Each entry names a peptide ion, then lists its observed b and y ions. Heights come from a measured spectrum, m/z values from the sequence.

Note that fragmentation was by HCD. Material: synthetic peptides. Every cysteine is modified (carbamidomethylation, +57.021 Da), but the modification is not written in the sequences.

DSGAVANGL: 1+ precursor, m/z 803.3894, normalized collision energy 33
189.123 5 y2
203.066 3 b2
260.088 24 b3
303.166 7 y3
331.125 100 b4
430.193 26 b5
501.230 11 b6
672.295 3 b8

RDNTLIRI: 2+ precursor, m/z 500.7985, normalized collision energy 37
132.102 51 y1
272.135 29 b2
288.203 11 y2
300.659 3 b5 2+
386.178 8 b3
401.287 12 y3
422.748 9 y7 2+
435.251 29 b7 2+
487.226 57 b4
514.371 8 y4
600.310 100 b5
615.419 15 y5
713.394 65 b6
729.462 34 y6
844.489 25 y7

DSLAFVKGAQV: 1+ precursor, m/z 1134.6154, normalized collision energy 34
203.066 4 b2
246.145 3 y2
316.150 40 b3
374.203 2 y4
387.187 100 b4
502.298 70 y5
534.256 48 b5
601.367 18 y6
633.324 13 b6
748.435 6 y7
761.419 1 b7
818.441 20 b8
819.472 3 y8
889.478 15 b9
1017.536 4 b10
1019.588 2 y10

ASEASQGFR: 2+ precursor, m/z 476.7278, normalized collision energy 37
159.076 27 b2
175.119 39 y1
288.119 15 b3
297.653 2 y5 2+
322.187 7 y2
359.156 2 b4
379.209 43 y3
507.267 20 y4
594.299 90 y5
665.337 100 y6
794.379 40 y7
881.411 11 y8

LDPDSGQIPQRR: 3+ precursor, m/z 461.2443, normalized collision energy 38
175.119 17 y1
229.118 10 b2
278.669 7 y4 2+
335.211 2 y5 2+
399.241 2 y6 2+
427.751 8 y7 2+
471.267 100 y8 2+
528.781 66 y9 2+
556.331 14 y4
577.307 35 y10 2+
669.415 1 y5
941.528 1 y8

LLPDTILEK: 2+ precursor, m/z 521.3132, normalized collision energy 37
147.113 33 y1
227.175 34 b2
276.155 26 y2
389.239 60 y3
408.229 80 y7 2+
439.255 2 b4
502.324 16 y4
540.303 22 b5
603.371 52 y5
718.398 70 y6
815.451 100 y7
928.535 2 y8

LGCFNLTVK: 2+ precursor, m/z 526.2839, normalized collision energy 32
147.113 27 y1
171.113 24 b2
246.181 22 y2
331.143 22 b3
347.229 31 y3
441.231 29 y7 2+
460.313 13 y4
469.742 2 y8 2+
478.212 1 b4
574.356 34 y5
592.255 8 b5
705.339 3 b6
721.424 53 y6
806.387 1 b7
881.455 35 y7
938.476 100 y8

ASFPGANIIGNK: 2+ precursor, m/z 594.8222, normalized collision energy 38
147.113 17 y1
159.076 13 b2
261.156 21 y2
318.177 70 y3
431.261 70 y4
442.253 100 y9 2+
515.788 3 y10 2+
544.345 17 y5
658.388 18 y6
729.425 18 y7
786.447 69 y8
883.500 70 y9
1030.568 2 y10